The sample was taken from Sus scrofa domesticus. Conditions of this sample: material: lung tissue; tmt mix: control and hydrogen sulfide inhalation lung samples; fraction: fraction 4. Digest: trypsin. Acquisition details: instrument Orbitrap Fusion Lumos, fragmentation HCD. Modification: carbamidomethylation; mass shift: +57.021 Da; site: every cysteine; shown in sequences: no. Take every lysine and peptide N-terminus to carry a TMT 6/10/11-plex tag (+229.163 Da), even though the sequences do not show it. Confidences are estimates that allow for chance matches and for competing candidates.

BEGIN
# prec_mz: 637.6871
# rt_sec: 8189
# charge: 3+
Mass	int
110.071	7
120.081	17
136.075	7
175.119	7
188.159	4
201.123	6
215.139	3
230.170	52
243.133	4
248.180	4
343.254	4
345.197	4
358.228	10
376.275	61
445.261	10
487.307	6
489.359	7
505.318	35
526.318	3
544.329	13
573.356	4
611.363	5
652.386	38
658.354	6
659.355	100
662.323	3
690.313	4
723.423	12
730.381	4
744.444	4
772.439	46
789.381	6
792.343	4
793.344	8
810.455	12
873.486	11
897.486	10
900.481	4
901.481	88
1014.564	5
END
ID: QSVDLELSSAFEK - 99%
Calculated mass: 1910.0403 Da
Precursor error: -0.4 ppm
Matched intensity: 86%
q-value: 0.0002
Residues whose order the peaks leave open: none
Assignments: 376.275 -> y1; 505.318 -> y2; 652.386 -> y3; 723.423 -> y4; 810.455 -> y5; 897.486 -> y6; 358.228 -> b1; 445.261 -> b2; 544.329 -> b3; 659.355 -> b4; 772.439 -> b5; 901.481 -> b6; 1014.564 -> b7; 487.307 -> y2-H2O; 526.318 -> b3-H2O; 744.444 -> a5; 873.486 -> a6; 201.123 -> LS internal; 215.139 -> LE-CO internal; 243.133 -> LE internal; 120.081 -> Imm-F; 230.170 -> cleaved tag